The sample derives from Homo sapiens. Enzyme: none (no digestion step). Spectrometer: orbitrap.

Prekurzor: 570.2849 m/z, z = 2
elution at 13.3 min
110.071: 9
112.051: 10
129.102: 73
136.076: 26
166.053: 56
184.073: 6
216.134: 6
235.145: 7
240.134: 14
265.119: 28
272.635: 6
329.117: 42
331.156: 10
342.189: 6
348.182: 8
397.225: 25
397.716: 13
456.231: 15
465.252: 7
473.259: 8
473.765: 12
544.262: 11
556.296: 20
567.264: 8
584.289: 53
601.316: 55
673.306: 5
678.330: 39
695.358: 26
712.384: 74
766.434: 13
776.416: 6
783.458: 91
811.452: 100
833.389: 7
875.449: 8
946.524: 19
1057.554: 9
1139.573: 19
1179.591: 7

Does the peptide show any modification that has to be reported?
Yes, the following: oxidation on M9.

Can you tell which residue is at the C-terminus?
Methionine, M.

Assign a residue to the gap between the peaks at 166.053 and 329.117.
The match is tyrosine (Y): gap 163.064, residue mass 163.063.

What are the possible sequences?
RANNQKVYM[Oxidation]
Reliability: 99%

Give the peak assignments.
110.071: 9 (?)
112.051: 10 (?)
129.102: 73 (?)
136.076: 26 (Imm-Y)
166.053: 56 (y1+)
184.073: 6 (?)
216.134: 6 (?)
235.145: 7 (?)
240.134: 14 (?)
265.119: 28 (y2-CH4SO+)
272.635: 6 (?)
329.117: 42 (y2+)
331.156: 10 (?)
342.189: 6 (b3+)
348.182: 8 (b6-NH3++)
397.225: 25 (b7-H2O++)
397.716: 13 (b7-NH3++)
456.231: 15 (b4+)
465.252: 7 (?)
473.259: 8 (?)
473.765: 12 (?)
544.262: 11 (?)
556.296: 20 (a5+)
567.264: 8 (b5-NH3+)
584.289: 53 (b5+)
601.316: 55 (?)
673.306: 5 (?)
678.330: 39 (?)
695.358: 26 (b6-NH3+)
712.384: 74 (b6+)
766.434: 13 (?)
776.416: 6 (?)
783.458: 91 (a7+)
811.452: 100 (b7+)
833.389: 7 (?)
875.449: 8 (?)
946.524: 19 (?)
1057.554: 9 (?)
1139.573: 19 (?)
1179.591: 7 (?)

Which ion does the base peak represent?
Assignment for m/z 811.452: b7+, i.e. the first 7 residues (RANNQKV), charge 1+.

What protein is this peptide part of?
Spectrin beta chain, non-erythrocytic 1 (SPTBN1, Q01082), residues 374 to 382.

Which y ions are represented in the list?
y1 and y2.

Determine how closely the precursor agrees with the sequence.
Against the calculated m/z of 570.2849, the error is -0.1 ppm.